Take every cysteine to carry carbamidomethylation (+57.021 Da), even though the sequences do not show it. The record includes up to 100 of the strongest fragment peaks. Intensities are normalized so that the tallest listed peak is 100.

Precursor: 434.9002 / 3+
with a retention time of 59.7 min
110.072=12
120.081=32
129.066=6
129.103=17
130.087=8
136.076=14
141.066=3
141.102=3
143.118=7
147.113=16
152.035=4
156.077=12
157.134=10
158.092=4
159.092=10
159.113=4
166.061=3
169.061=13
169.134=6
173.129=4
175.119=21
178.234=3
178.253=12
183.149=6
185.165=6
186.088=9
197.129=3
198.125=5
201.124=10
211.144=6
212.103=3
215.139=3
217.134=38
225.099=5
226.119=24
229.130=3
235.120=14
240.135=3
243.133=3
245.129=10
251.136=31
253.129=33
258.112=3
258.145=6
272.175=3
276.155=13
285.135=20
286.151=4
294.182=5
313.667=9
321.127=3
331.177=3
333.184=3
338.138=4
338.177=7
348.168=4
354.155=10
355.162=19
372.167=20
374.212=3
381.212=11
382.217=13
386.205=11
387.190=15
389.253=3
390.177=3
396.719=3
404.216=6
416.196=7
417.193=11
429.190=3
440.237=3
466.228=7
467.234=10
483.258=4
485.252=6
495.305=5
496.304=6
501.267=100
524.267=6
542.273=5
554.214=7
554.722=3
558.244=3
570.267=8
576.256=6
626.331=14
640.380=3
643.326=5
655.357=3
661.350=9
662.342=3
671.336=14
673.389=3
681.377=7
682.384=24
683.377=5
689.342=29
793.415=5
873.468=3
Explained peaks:
| m/z | ion |
|---|---|
| 110.072 | imm(H) |
| 120.081 | imm(F) |
| 129.103 | y1-18 |
| 130.087 | y1-17 |
| 147.113 | y1 |
| 251.136 | y4^2 |
| 258.145 | y2-18 |
| 276.155 | y2 |
| 285.135 | b2 |
| 354.155 | b3-18 |
| 355.162 | internal-PQE |
| 372.167 | b3 |
| 386.205 | y3-18 |
| 387.190 | y3-17 |
| 404.216 | y3 |
| 483.258 | y4-18 |
| 485.252 | b4 |
| 501.267 | y4 |
| 661.350 | a6 |
| 671.336 | b6-18 |
| 689.342 | b6 |
Proposed sequence: FHSIFGLPQEK [0.98]
Chemical formula: C62H91N15O16 | Theoretical neutral mass: 1301.6768 Da | Share of listed intensity explained: 41% | Cleavages seen: 8 of 10 | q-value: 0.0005 | Neutral mass: 1301.679 Da | Order taken from the database: F1-H2, F5-G6

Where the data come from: The material is from Moorella thermoacetica ATCC 39073. Protein cleavage by trypsin. How were the spectra acquired? On Orbitrap Fusion Lumos, using HCD.